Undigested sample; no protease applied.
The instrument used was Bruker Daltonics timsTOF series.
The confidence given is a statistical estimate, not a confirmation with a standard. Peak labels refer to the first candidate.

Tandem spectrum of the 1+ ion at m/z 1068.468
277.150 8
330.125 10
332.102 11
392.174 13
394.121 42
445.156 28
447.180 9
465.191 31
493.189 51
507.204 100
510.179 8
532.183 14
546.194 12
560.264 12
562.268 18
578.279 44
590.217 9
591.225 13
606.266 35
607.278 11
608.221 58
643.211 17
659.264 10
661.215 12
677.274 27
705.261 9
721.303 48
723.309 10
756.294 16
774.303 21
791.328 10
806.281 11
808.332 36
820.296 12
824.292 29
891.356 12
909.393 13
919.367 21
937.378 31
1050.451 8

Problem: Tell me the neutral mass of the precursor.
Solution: The value is 1067.461 Da, the product of (m/z − 1.00728) and 1.

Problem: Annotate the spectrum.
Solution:
277.150: b2
330.125: internal DDV
332.102: internal DSE
392.174: b3
394.121: internal YDD
445.156: internal DDVD
493.189: internal YDDV
507.204: b4
562.268: y5
578.279: a5
606.266: b5
607.278: b5 isotope
659.264: y6-H2O
677.274: y6
721.303: b6
774.303: y7-H2O
808.332: b7
919.367: b8-H2O
937.378: b8
1050.451: p-H2O

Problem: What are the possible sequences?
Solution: IYDDVDSEL (near certain, 98%)